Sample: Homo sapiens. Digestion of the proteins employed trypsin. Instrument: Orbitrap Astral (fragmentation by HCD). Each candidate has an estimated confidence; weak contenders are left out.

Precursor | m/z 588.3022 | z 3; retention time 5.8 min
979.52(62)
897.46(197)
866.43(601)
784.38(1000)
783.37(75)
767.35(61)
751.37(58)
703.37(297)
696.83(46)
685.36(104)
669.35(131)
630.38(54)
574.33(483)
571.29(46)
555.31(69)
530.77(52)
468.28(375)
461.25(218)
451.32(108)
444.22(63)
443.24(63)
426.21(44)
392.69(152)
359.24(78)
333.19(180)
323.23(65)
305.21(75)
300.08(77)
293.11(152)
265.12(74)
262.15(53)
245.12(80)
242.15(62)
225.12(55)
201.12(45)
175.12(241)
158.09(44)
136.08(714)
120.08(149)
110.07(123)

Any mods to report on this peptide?
Yes, it bears a TMTpro tag on the N-terminus.

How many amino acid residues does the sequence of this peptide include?
It contains 12 residues.

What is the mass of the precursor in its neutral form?
It is 1761.885 Da, since (m/z − 1.00728) × 3 gives that value.

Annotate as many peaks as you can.
y1 175.12, y2 262.15, y3 333.19, y4 461.25, y5 574.33, y6 703.37, y7 866.43, y8 979.52, b1 468.28, b2 555.31, b3 669.35, b4 784.38, b5 897.46, y1-NH3 158.09, y2-NH3 245.12, y4-H2O 443.24, y4-NH3 444.22, y6-H2O 685.36, b4-NH3 767.35, internal LQ 242.15, internal YE-CO 265.12, internal YE 293.11, imm(Y) 136.08, whole tag 305.21

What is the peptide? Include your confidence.
[+304.2071]-YSNDLYELQASR - 99%

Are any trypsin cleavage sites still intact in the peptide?
The peptide contains none.

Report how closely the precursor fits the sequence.
That is an error of -0.6 ppm, since the calculated m/z is 588.3025.

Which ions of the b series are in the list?
b1, b2, b3, b4 and b5.